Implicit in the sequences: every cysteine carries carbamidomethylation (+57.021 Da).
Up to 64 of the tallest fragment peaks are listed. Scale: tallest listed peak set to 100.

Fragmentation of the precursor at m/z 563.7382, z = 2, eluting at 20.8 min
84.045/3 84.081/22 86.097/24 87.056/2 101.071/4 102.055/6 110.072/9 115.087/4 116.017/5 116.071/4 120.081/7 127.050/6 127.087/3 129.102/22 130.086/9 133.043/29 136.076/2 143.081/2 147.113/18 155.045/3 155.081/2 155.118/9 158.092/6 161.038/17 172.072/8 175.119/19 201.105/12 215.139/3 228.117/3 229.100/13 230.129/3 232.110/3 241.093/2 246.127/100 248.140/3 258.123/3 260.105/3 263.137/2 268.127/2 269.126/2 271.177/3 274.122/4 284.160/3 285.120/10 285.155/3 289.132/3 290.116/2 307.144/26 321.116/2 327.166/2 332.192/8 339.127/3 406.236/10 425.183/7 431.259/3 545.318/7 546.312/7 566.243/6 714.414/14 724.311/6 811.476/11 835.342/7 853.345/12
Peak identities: 246.127 -> a2, 133.043 -> a1, 307.144 -> y2, 86.097 -> L/I immonium, 84.081 -> K-NH3 immonium, 129.102 -> y1-H2O, 147.113 -> y1, 130.086 -> y1-NH3, 835.342 -> y7-H2O, 566.243 -> y4, 724.311 -> y6, 102.055 -> E immonium, 274.122 -> b2, 260.105 -> internal-CV, 232.110 -> internal-CV-CO, 84.045 -> E-H2O immonium, 289.132 -> y2-H2O, 290.116 -> y2-NH3
Best candidate: CIEGTCVCK
Match probability: 0.99
Bonds covered: 5 of 8 | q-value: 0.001 | Source protein: Complement factor I (CFI, P05156) | Location: 54-62 | Organism: Homo sapiens | Order not fixed by the main ion series: C1-I2, G4-T5, C6-V7

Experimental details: Sample origin: Homo sapiens. Sample conditions: material: skin, inner arm (sun-protected); extract: cellular fraction (NaCl/CHAPS). Digest: trypsin. The instrument used was LTQ Orbitrap Velos.